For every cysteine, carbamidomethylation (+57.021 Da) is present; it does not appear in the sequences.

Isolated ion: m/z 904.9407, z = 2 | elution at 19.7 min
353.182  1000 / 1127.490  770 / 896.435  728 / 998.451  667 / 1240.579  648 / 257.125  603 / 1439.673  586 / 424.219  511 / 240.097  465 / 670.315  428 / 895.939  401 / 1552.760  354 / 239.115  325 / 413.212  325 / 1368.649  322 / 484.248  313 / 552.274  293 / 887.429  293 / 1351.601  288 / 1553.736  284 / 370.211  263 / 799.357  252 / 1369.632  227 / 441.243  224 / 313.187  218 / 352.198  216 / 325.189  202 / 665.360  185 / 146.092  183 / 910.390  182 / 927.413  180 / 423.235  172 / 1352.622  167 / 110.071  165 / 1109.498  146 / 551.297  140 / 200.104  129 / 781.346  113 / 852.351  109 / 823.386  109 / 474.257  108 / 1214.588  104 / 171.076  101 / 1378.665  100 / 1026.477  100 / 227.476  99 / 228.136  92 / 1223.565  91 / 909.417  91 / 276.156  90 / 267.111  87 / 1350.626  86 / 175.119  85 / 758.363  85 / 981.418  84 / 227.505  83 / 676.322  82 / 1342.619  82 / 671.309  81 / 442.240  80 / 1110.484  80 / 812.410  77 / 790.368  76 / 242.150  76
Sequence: QQLAQLEAQEGEAHEK, secure
Modified residues: none; Elemental formula: C75H121N23O29; Theoretical neutral mass: 1807.8701 Da; Error: -1.8 ppm; Matched intensity: 82%; Bonds covered: 12 of 15; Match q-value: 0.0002; Order not shown by the fragments: G11-E12, E15-K16
Assignments: 276.156 y2; 413.212 y3; 484.248 y4; 670.315 y6; 799.357 y7; 927.413 y8; 998.451 y9; 1127.490 y10; 1240.579 y11; 1368.649 y12; 1439.673 y13; 1552.760 y14; 257.125 b2; 370.211 b3; 441.243 b4; 781.346 y7-H2O; 909.417 y8-H2O; 910.390 y8-NH3; 981.418 y9-NH3; 1109.498 y10-H2O; 1110.484 y10-NH3; 1223.565 y11-NH3; 1350.626 y12-H2O; 1351.601 y12-NH3; 239.115 b2-H2O; 240.097 b2-NH3; 352.198 b3-H2O; 353.182 b3-NH3; 423.235 b4-H2O; 424.219 b4-NH3; 551.297 b5-H2O; 552.274 b5-NH3; 665.360 b6-NH3; 1378.665 b13-H2O; 758.363 b14-H2O++; 823.386 b15-NH3++; 895.939 prec-H2O++; 896.435 prec-NH3++; 200.104 int. AQ; 242.150 int. QL; 267.111 int. HE; 313.187 int. QLA; 110.071 immonium H

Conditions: Organism: Bos taurus. Recorded for this sample: strain: Holstein; material: rumen epithelium. The proteins were cleaved with trypsin. Precursors were fragmented using HCD; instrument: Q Exactive HF.